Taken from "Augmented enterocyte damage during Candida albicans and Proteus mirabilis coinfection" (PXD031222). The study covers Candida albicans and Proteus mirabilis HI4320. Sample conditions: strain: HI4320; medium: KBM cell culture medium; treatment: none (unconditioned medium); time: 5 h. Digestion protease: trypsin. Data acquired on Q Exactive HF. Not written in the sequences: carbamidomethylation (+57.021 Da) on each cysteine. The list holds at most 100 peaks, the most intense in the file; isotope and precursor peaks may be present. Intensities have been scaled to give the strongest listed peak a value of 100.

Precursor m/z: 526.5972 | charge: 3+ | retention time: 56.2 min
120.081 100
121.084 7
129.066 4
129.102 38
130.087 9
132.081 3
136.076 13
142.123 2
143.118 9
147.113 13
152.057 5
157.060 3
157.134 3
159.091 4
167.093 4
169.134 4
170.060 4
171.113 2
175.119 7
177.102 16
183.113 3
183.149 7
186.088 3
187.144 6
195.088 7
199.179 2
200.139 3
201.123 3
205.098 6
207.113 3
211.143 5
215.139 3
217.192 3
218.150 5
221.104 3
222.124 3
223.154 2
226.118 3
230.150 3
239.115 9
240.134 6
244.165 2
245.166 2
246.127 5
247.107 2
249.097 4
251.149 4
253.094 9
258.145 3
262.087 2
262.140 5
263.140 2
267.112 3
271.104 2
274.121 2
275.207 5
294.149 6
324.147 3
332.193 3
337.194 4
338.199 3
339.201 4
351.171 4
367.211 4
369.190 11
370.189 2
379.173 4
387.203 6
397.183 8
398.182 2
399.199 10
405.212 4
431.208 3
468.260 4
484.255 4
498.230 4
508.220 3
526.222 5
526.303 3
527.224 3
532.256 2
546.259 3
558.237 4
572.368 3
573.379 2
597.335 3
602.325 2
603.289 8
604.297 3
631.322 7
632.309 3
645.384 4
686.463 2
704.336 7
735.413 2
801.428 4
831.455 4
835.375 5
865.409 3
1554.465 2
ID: EKFPLQMTGFHDK
How sure: secure, 99%
Molecular formula: C72H108N18O20S
Theoretical neutral mass: 1576.7708 Da
Precursor mass error: -0.7 ppm
Bond coverage: 8 of 12
Source protein: Dimethyl sulfoxide reductase chain A (dmsA, B4EZ02)
Assigned peaks:
| m/z | ion |
|---|---|
| 120.08 | imm F |
| 121.08 | imm F 13C |
| 129.10 | y1-H2O |
| 130.09 | y1-NH3 |
| 147.11 | y1 |
| 230.15 | a2 |
| 240.13 | b2-H2O |
| 258.15 | b2 |
| 262.14 | y2 |
| 339.20 | int PLQ |
| 387.20 | b3-H2O |
| 399.20 | y3 |
| 405.21 | b3 |
| 484.26 | b4-H2O |
| 597.34 | b5-H2O |
| 603.29 | y5 |
| 604.30 | y5 13C |
| 704.34 | y6 |
| 835.38 | y7 |